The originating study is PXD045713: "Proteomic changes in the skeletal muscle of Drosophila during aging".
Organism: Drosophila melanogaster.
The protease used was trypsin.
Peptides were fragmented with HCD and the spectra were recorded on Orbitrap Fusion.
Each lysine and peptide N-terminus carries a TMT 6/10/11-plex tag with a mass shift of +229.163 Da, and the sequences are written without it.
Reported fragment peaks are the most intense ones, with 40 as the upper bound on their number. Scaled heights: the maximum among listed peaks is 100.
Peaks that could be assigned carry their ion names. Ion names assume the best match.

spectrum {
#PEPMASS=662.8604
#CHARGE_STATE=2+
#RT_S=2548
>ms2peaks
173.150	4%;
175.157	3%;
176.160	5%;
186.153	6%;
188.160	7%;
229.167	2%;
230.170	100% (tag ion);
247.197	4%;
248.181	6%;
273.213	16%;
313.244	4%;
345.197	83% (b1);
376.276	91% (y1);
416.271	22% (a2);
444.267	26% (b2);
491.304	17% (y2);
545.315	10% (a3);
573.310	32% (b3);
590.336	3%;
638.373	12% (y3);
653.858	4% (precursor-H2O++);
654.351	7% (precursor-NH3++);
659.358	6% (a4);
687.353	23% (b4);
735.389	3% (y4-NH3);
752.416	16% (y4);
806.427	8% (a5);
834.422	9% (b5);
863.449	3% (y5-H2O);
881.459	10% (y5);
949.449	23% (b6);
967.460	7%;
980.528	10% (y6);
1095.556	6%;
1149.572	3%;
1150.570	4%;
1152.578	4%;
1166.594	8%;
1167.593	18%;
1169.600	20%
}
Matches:
1. DVENFDK, probability 99%
Formula: C53[13C]8H95N11[15N]2O19; Calculated mass: 1323.7076 Da; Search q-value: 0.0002; Residues the ladder does not order: none